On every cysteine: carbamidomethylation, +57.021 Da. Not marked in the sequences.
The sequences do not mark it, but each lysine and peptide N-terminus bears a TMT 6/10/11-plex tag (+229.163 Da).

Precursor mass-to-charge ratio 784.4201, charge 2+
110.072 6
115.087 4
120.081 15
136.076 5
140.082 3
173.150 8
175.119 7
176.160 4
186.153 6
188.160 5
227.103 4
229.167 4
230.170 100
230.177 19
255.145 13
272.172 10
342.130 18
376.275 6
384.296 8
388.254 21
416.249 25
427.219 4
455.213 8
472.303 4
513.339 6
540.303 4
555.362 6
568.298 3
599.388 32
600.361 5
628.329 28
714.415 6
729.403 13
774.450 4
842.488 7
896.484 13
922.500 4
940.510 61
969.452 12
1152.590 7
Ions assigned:
y1: 175.119
int PE: 227.103
cleaved tag: 230.170
y2-NH3: 255.145
y2: 272.172
int DPE: 342.130
a1: 388.254
b1: 416.249
int PEDL: 455.213
int PEDLL: 568.298
y5: 599.388
b3: 628.329
y6: 714.415
y8-H2O: 922.500
y8: 940.510
b6: 969.452
y10: 1152.590
Putative peptide: WPDPEDLLTPR
Posterior probability: 99%
PTMs: only the fixed ones
Elemental formula: C69[13C]4H111N16[15N]O21
Theoretical neutral mass: 1566.8245 Da
Mass error: +0.7 ppm
Matched intensity: 69%
Backbone bonds with an ion: 6 of 10
From protein: Large ribosomal subunit protein mL64 (GADD45GIP1, Q8TAE8)
Position in protein: 39-49

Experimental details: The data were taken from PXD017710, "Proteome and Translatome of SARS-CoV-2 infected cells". The sample was prepared from Homo sapiens. Enzyme used for proteolysis: trypsin. Mass spectrometer: Q Exactive HF. Fragmentation method: HCD.